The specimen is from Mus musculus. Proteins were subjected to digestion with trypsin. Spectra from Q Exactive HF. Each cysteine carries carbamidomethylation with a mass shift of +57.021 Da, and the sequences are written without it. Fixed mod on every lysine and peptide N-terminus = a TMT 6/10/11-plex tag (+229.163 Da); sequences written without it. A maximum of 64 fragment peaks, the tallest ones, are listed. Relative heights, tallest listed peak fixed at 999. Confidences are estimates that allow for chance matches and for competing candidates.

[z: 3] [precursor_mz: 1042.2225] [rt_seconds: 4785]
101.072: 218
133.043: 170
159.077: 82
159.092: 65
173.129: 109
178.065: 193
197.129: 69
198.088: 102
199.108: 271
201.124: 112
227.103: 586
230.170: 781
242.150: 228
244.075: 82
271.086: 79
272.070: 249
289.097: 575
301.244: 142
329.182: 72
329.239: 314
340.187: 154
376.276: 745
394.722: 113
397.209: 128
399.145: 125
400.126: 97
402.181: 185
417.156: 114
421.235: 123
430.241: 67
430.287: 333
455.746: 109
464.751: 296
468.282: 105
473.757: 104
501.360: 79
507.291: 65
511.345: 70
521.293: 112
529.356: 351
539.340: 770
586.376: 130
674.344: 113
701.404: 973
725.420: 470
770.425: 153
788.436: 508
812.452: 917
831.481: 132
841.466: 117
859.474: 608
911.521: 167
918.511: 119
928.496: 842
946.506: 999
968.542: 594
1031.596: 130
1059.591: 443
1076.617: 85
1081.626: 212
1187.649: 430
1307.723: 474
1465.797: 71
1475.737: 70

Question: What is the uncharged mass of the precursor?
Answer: The m/z less the proton mass (1.00728), all multiplied by 3, is 3123.646 Da.

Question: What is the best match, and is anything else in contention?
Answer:
* VTVGDSASLQCQLAGTPEIGVSWYK (99%)

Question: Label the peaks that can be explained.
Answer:
* 946.51 = b8
* 701.40 = b5
* 812.45 = y4
* 928.50 = b8-H2O
* 230.17 = whole tag
* 539.34 = y2
* 376.28 = y1
* 859.47 = b7
* 968.54 = y6
* 227.10 = internal PE
* 289.10 = internal QC
* 788.44 = b6
* 1307.72 = y9
* 725.42 = y3
* 1059.59 = b9
* 1187.65 = b10
* 529.36 = b3
* 430.29 = b2
* 329.24 = b1
* 199.11 = internal TP
* 242.15 = internal LQ
* 101.07 = imm Q
* 1081.63 = y7
* 402.18 = internal LQC
* 133.04 = imm C(cam)
* 911.52 = y5
* 340.19 = internal PEI
* 770.43 = b6-H2O
* 301.24 = a1
* 831.48 = a7
* 586.38 = b4
* 1031.60 = a9
* 397.21 = internal PEIG
* 918.51 = a8
* 841.47 = b7-H2O
* 417.16 = internal QCQ
* 201.12 = internal TV
* 173.13 = internal TV-CO
* 159.08 = internal SA
* 501.36 = a3
* 329.18 = internal SLQ
* 1465.80 = y11
* 1475.74 = b12
* 511.35 = b3-H2O
* 159.09 = imm W

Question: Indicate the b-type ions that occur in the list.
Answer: b1, b2, b3, b4, b5, b6, b7, b8, b9, b10 and b12.

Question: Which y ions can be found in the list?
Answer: y1, y2, y3, y4, y5, y6, y7, y9 and y11.

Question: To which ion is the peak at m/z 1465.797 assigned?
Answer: What appears at m/z 1465.797 is y11, namely the last 11 residues (GTPEIGVSWYK), charge 1+.

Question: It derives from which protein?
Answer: Titin (Ttn, A2ASS6), residues 8860 to 8884.